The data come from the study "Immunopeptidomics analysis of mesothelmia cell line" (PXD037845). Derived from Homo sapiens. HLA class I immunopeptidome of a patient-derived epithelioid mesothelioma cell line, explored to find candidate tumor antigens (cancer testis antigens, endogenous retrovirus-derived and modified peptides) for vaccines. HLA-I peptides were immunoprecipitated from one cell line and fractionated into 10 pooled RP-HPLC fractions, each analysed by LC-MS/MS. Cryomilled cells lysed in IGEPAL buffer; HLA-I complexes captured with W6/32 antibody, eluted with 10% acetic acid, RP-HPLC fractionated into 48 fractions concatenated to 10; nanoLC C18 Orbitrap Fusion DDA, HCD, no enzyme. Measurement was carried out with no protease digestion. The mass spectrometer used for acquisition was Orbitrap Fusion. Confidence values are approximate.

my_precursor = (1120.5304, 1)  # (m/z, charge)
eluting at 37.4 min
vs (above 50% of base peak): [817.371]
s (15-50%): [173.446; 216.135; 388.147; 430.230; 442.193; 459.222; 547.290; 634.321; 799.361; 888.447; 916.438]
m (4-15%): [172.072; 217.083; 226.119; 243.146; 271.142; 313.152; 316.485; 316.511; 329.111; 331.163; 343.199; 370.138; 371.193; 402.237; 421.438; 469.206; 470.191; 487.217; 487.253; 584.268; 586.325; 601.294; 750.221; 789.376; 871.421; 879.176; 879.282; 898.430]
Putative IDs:
1. SENGVSKDVW	secure
Modified residues: none | Elemental formula: C48H73N13O18 | Precursor mass error: +3.1 ppm | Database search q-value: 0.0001 | Observed mass: 1119.523 Da | Residues the ladder does not order: S1-E2, N3-G4, K7-D8
Peak identities: 172.072 [internal-NG], 216.135 [internal-SK], 217.083 [b2], 271.142 [internal-NGV], 313.152 [internal-SKD-H2O], 331.163 [internal-SKD], 343.199 [internal-KDV], 388.147 [b4], 430.230 [internal-VSKD], 459.222 [a5], 469.206 [b5-H2O], 470.191 [b5-NH3], 487.217 [b5], 547.290 [y4], 634.321 [y5], 789.376 [a8], 799.361 [b8-H2O], 817.371 [b8], 888.447 [a9], 898.430 [b9-H2O], 916.438 [b9]